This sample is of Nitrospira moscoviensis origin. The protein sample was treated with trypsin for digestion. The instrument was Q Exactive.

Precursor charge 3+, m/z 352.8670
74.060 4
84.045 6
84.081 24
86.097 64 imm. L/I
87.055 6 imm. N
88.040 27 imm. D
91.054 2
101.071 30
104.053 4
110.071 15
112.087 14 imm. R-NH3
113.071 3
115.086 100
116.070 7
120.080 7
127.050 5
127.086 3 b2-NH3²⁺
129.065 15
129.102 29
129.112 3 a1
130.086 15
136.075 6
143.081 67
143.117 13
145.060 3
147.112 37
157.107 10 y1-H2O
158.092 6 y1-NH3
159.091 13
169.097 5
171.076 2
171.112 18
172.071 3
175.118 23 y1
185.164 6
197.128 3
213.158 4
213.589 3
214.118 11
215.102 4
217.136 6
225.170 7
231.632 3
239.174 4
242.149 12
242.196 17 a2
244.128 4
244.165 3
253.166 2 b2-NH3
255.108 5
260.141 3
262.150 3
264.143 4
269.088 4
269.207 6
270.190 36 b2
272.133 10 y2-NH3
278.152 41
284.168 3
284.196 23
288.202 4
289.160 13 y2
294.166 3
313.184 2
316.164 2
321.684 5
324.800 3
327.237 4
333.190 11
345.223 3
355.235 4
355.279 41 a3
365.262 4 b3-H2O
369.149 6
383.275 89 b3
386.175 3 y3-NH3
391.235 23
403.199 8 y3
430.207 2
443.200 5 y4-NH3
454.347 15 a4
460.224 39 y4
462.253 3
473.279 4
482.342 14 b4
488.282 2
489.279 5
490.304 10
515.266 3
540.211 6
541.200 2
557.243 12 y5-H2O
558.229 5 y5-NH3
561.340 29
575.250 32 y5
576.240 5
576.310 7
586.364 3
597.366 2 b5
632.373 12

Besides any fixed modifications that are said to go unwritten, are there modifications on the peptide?
None to report.

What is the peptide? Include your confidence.
RILVDGNNR
Confidence in the match: 0.99
Alternative assignments: -
Probable co-eluting peptide: AAAVIMK (2+), giving b2 = 143.081 | y1 = 147.112 | b3 = 214.118 | y2 = 278.152 | b4 = 313.184 | y3 = 391.235 | y4 = 490.304 | y5 = 561.340 | y6 = 632.373